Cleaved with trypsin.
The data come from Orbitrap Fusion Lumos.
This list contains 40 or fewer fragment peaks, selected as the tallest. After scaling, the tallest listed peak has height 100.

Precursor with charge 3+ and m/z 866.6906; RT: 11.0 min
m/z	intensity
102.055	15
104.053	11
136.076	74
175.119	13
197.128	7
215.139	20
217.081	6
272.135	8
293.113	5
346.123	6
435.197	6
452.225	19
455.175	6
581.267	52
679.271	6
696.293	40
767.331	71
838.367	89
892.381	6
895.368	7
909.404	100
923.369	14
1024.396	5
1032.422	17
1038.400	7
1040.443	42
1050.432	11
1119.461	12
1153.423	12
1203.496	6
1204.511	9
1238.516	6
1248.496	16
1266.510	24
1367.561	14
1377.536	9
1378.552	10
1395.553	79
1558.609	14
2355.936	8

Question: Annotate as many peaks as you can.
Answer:
* 175.119 = y1
* 452.225 = y3
* 581.267 = y4
* 696.293 = y5
* 767.331 = y6
* 838.367 = y7
* 909.404 = y8
* 1040.443 = y9
* 2355.936 = y19
* 1050.432 = b8
* 1266.510 = b10
* 1395.553 = b11
* 1558.609 = b12
* 272.135 = y2-NH3
* 435.197 = y3-NH3
* 679.271 = y5-NH3
* 892.381 = y8-NH3
* 455.175 = b4-H2O
* 1032.422 = b8-H2O
* 1119.461 = b9-H2O
* 1248.496 = b10-H2O
* 1377.536 = b11-H2O
* 102.055 = a1
* 215.139 = a2
* 1238.516 = a10
* 1367.561 = a11
* 217.081 = int ES
* 293.113 = int EY
* 346.123 = int EES
* 104.053 = imm. M
* 136.076 = imm. Y

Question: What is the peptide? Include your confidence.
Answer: ELDDYREESEEYMAAADEYNR
Match confidence: 99%